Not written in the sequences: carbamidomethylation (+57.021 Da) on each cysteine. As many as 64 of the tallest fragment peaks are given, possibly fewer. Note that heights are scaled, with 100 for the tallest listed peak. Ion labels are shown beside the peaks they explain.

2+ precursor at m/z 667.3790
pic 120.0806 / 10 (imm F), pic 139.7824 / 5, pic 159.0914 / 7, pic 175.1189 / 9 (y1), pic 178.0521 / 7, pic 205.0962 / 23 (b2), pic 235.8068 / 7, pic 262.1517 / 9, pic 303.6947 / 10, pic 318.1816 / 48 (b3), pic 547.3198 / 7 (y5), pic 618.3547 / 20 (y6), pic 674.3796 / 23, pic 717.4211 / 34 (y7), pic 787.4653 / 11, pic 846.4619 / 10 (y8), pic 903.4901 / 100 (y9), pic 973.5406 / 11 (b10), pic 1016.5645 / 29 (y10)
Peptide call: FGLLGEVASVSVR (confidence 99%)
Modified residues: none | Elemental formula: C60H100N16O18 | Calculated monoisotopic mass: 1332.7402 Da | Precursor mass error: +2.5 ppm | Intensity explained: 79% | Bonds covered: 9 of 12 | Protein: IucA/IucC family protein (RAM_13695, A0A9R0NV75) | Location: 313-325 | Organism: Amycolatopsis mediterranei | Residues whose order the peaks leave open: F1-G2, S9-V10, S11-V12

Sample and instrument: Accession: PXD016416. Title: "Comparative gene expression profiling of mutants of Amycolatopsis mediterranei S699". Biological source: Amycolatopsis mediterranei S699. Recorded for this sample: material: cells. Digest: trypsin. Spectrometer: Q Exactive.